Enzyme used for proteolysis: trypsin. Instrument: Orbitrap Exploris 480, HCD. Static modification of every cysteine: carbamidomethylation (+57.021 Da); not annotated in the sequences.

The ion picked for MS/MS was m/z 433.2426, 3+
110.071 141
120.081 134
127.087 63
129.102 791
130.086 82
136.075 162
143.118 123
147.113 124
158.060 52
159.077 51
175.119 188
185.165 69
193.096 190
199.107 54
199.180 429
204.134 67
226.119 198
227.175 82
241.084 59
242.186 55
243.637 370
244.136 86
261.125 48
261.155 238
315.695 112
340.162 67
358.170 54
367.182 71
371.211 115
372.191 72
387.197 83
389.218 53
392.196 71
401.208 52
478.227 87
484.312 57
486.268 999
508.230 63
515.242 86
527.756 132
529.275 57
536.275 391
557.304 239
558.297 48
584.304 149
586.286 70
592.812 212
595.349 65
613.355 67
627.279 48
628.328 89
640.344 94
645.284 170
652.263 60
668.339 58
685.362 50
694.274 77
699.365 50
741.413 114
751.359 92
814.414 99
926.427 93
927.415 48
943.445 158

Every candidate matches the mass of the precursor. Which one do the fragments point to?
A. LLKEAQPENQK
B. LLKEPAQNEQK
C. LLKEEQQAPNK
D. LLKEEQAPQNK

Answer D: LLKEEQAPQNK. Tally of matched b and y ions: 9 for A, 7 for B, 13 for C and 16 for D.

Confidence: high
Fragment matches: 486.27 y4, 129.10 y1-H2O, 199.18 a2, 536.28 y9^2, 243.64 y4^2, 557.30 y5, 261.16 y2, 592.81 y10^2, 226.12 PQ internal, 943.45 y8, 584.30 y10-NH3^2, 527.76 y9-NH3^2, 147.11 y1, 371.21 b6^2, 741.41 b6, 814.41 y7, 926.43 y8-NH3, 515.24 KEEQ internal, 130.09 y1-NH3, 227.18 b2, 372.19 y3-NH3, 340.16 PQN internal, 613.36 b5, 595.35 b5-H2O, 668.34 y6-NH3, 484.31 b4, 242.19 LK internal, 389.22 y3, 685.36 y6